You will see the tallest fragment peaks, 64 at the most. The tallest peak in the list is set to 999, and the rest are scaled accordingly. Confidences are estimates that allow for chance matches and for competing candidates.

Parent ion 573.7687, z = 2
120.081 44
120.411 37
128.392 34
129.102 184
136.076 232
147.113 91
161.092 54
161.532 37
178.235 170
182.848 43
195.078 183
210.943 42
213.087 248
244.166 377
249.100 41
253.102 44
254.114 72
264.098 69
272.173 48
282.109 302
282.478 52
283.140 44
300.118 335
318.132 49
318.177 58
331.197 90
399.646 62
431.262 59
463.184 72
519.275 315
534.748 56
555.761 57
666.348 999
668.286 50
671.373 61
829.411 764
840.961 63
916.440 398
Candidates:
- [Acetyl]-STSYFSTSPK - 99%
Molecular formula: C51H75N11O19
Share of listed intensity explained: 71%
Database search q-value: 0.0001
Protein: RNA exonuclease 5 (LOC113495914, A0A7E5VR12)
Position in protein: 2-11
Precursor neutral mass: 1145.523 Da
Order not fixed by the main ion series: S1-T2, S6-T7
Fragment ions:
- 120.08: imm. F
- 129.10: y1-H2O
- 136.08: imm. Y
- 147.11: y1
- 213.09: b2-H2O
- 244.17: y2
- 300.12: b3-H2O
- 318.13: b3
- 331.20: y3
- 463.18: b4-H2O
- 519.28: y5
- 666.35: y6
- 829.41: y7
- 916.44: y8

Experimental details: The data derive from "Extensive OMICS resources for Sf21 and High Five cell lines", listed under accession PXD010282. Organisms in this study: Spodoptera frugiperda and Trichoplusia ni. The proteins underwent trypsin digestion. Multiply charged fragments may be listed at their singly charged m/z, since the data were charge-deconvoluted.